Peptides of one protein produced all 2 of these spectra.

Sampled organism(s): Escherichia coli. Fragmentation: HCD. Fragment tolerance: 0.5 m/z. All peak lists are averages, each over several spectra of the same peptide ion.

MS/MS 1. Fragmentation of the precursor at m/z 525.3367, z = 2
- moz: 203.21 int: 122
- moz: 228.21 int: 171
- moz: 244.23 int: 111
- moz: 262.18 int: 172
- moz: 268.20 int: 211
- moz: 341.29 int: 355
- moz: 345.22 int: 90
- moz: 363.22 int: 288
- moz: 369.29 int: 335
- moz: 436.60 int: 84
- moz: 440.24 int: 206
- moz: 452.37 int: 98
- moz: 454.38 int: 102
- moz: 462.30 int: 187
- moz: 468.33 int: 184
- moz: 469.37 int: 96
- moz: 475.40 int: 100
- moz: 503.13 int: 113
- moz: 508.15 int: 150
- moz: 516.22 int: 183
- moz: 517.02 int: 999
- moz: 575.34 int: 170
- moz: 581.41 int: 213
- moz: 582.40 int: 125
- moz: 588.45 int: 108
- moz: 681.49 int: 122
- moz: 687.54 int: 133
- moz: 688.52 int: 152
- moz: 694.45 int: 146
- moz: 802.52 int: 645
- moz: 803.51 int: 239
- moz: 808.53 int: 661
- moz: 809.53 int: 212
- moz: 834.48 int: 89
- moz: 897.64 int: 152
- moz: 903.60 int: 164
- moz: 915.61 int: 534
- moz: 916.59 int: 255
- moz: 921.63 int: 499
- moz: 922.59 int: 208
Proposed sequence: KLNLL(+6)VTDK - firm
Fragment annotation: {"262.18": "y2", "363.22": "y3", "462.30": "y4", "581.41": "y5", "694.45": "y6", "808.53": "y7", "921.63": "y8", "588.45": "b5", "687.54": "b6", "903.60": "b8", "345.22": "y3-H2O", "516.22": "prec-H2O^2", "809.53": "y7 isotope", "922.59": "y8 isotope"}

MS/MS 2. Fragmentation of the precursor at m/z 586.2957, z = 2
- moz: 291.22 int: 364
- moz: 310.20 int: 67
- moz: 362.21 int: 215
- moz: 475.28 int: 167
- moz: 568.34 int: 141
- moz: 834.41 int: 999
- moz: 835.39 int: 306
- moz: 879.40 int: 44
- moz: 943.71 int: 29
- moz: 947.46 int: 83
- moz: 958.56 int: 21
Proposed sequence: Q(pyro)IIDEDLASGK - firm
Fragment annotation: {"291.22": "y3", "362.21": "y4", "475.28": "y5", "834.41": "y8", "947.46": "y9", "310.20": "a3", "835.39": "y8 isotope"}

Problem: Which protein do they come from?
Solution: Glutamine--tRNA ligase (glnS, P00962).

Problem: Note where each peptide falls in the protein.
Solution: QIIDEDLASGK (14-24), KLNLLVTDK (273-281).

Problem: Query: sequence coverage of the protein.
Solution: 20 of 554 amino acid residues (4%).